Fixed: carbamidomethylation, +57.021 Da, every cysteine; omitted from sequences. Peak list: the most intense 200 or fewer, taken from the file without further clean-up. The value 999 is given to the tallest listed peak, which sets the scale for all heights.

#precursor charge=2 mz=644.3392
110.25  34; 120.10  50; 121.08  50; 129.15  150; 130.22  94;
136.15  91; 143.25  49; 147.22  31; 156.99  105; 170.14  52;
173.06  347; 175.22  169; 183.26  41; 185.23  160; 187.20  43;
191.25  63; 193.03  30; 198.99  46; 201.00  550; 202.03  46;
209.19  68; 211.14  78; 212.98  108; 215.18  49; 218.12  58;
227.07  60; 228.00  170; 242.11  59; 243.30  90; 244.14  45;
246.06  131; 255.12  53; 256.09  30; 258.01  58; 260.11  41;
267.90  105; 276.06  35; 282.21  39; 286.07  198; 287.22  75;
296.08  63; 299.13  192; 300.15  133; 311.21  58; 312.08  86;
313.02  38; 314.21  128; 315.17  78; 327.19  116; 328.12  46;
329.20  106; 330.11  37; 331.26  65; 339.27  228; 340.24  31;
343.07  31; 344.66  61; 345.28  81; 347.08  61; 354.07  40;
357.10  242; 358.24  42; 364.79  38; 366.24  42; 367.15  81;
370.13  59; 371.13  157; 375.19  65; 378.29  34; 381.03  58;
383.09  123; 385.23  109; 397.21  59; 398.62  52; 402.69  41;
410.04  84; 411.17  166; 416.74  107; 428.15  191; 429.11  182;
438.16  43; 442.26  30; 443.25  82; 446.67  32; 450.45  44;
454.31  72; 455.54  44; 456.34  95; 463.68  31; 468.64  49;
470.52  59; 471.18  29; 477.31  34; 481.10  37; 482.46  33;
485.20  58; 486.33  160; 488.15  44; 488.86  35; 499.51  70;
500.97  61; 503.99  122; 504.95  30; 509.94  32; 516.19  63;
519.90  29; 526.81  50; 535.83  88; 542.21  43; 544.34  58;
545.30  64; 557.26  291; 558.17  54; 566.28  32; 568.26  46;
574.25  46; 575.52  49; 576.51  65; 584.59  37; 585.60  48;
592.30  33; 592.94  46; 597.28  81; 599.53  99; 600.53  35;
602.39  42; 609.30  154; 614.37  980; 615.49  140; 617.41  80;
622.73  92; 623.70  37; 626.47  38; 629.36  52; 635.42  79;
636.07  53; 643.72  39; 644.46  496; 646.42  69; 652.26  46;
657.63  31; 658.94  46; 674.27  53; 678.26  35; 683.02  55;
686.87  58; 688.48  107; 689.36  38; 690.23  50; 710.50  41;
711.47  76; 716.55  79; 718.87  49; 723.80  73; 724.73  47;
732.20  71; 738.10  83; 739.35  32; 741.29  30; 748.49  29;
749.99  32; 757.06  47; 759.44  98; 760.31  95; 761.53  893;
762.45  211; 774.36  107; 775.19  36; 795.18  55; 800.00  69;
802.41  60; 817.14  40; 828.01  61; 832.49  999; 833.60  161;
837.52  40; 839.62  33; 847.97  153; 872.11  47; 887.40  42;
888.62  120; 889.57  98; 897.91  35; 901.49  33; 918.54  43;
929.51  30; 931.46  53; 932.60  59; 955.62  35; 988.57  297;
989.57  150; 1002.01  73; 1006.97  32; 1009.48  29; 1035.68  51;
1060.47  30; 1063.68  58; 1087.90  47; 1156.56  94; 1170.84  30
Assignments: 175.22 [y1+], 246.06 [y2+], 345.28 [y3+], 557.26 [y5+], 614.37 [y6+], 761.53 [y7+], 832.49 [y8+], 416.74 [y8++], 988.57 [y10+], 201.00 [b2+], 357.10 [b4+], 456.34 [b5+], 327.19 [y3-H2O+], 443.25 [y4-NH3+], 282.21 [b3-H2O+], 339.27 [b4-H2O+], 173.06 [a2+], 329.20 [a4+], 428.15 [a5+], 120.10 [imm F], 358.24 [b4+ isotope], 558.17 [y5+ isotope], 615.49 [y6+ isotope], 762.45 [y7+ isotope], 833.60 [y8+ isotope], 989.57 [y10+ isotope]
Possible sequences:
* AEVGVAFGPDVAR (prob. 99%)
Molecular formula: C57H90N16O18

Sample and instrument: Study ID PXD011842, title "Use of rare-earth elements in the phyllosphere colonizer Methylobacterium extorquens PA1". Species of origin: Methylorubrum extorquens PA1. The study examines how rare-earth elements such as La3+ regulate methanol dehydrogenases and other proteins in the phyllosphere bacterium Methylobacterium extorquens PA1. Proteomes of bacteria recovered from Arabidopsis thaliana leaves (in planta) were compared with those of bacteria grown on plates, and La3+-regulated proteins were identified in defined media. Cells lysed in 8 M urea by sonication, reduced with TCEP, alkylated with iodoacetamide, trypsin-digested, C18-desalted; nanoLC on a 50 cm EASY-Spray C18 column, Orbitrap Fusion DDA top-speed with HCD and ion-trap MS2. Protease used: trypsin. Recorded with HCD fragmentation (instrument: Orbitrap Fusion). Fragment tolerance: 0.5 m/z.